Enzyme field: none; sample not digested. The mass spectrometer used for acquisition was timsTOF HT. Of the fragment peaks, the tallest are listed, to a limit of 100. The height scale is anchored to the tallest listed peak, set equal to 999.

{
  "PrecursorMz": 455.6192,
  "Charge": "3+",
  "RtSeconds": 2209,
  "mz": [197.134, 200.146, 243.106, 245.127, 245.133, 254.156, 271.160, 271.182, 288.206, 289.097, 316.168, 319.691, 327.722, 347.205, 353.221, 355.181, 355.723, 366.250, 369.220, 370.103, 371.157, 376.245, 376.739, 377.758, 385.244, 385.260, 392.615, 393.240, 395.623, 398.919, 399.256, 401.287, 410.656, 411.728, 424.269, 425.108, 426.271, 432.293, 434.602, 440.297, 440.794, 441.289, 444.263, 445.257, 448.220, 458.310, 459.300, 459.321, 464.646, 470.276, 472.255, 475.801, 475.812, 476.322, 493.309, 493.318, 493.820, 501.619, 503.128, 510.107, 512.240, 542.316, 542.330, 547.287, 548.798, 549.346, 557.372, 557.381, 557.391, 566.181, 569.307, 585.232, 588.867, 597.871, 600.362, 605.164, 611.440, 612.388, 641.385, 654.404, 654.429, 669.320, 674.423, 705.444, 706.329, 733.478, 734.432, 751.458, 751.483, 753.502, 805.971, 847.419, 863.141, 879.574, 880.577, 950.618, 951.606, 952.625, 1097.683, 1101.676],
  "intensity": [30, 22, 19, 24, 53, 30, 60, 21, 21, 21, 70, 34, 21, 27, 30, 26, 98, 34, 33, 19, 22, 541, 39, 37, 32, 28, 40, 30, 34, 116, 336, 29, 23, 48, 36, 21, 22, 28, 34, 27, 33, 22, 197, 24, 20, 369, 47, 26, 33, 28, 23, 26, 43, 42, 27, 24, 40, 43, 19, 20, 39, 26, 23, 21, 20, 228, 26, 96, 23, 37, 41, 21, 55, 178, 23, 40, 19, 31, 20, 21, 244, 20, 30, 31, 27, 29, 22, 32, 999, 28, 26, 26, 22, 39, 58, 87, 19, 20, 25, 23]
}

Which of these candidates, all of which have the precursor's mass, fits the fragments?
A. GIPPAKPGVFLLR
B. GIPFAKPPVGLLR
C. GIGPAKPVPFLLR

B, sequence GIPFAKPPVGLLR.

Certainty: confident
Annotated peaks: PF internal at 245.127, y2-NH3 at 271.182, y2 at 288.206, PFA internal at 316.168, y6^2+ at 327.722, b7-H2O^2+ at 347.205, y7^2+ at 376.245, y11^3+ at 398.919, y3 at 401.287, y8^2+ at 440.297, y4-NH3 at 441.289, PFAK internal at 444.263, y4 at 458.310, y9^2+ at 475.812, y10^2+ at 549.346, y5 at 557.381, y11^2+ at 597.871, y12^2+ at 654.404, y6 at 654.429, y7 at 751.483, y8 at 879.574, y9 at 950.618, y10 at 1097.683